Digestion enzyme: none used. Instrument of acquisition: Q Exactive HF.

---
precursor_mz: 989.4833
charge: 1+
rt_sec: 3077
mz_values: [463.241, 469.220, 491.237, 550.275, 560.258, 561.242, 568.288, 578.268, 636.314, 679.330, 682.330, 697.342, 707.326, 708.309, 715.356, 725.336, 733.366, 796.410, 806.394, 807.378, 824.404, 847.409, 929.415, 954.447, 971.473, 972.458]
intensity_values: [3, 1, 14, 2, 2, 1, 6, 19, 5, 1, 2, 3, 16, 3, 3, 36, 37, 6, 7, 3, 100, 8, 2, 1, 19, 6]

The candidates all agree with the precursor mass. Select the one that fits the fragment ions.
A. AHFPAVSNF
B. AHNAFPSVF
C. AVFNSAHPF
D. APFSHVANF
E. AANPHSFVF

Option E: AANPHSFVF.

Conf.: 0.99
Fragment ions: 824.404 -> b(8), 733.366 -> y(6), 725.336 -> b(7), 971.473 -> parent-H2O, 578.268 -> b(6), 707.326 -> b(7)-H2O, 491.237 -> b(5), 847.409 -> y(7), 806.394 -> b(8)-H2O, 796.410 -> a(8), 568.288 -> int(PHSFV), 972.458 -> parent-NH3, 636.314 -> y(5), 463.241 -> a(5), 807.378 -> b(8)-NH3, 697.342 -> a(7), 715.356 -> y(6)-H2O, 708.309 -> b(7)-NH3, 560.258 -> b(6)-H2O, 550.275 -> a(6), 469.220 -> int(PHSF), 561.242 -> b(6)-NH3